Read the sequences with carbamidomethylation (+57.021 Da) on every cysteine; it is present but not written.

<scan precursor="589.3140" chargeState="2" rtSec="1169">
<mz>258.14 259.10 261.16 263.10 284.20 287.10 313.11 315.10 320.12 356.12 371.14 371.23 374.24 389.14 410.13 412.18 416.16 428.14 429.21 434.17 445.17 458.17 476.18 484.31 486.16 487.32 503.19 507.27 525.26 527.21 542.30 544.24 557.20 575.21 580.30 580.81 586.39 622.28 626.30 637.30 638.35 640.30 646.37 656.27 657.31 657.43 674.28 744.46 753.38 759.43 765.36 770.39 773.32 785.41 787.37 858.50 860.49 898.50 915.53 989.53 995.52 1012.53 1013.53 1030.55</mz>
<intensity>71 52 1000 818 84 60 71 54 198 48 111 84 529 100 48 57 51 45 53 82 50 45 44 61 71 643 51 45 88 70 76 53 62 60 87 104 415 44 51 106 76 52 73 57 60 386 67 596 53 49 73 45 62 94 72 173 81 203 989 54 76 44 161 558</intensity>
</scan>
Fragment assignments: 261.16 [y2]; 374.24 [y3]; 487.32 [y4]; 586.39 [y5]; 657.43 [y6]; 744.46 [y7]; 858.50 [y8]; 915.53 [y9]; 1030.55 [y10]; 263.10 [b2]; 320.12 [b3]; 434.17 [b4]; 898.50 [y9-NH3]; 1013.53 [y10-NH3]; 507.27 [y10-NH3 2+]; 416.16 [b4-H2O]; 503.19 [b5-H2O]; 575.21 [b6-NH3]; 674.28 [b7-NH3]; 787.37 [b8-NH3]; 580.81 [prec-NH3 2+]; 258.14 [int SAV]; 259.10 [int GNS]; 284.20 [int AVL]; 287.10 [int DGN]; 371.23 [int SAVL]
Plausible peptides:
  FDGNSAVLINK (99%)
Modified residues: none; Mass error: -0.4 ppm; Share of listed intensity explained: 76%; Cleavages seen: 9 of 10; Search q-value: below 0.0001; Neutral mass: 1176.613 Da; Order not fixed by the main ion series: N10-K11

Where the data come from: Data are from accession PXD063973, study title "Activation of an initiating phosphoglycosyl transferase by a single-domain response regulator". Sample: Myxococcus xanthus DK 1622. Conditions of this sample: strain: DK1622 background; material: cells. The peptides come from proteins digested with trypsin. Spectra were recorded on Orbitrap Exploris 480 using HCD fragmentation.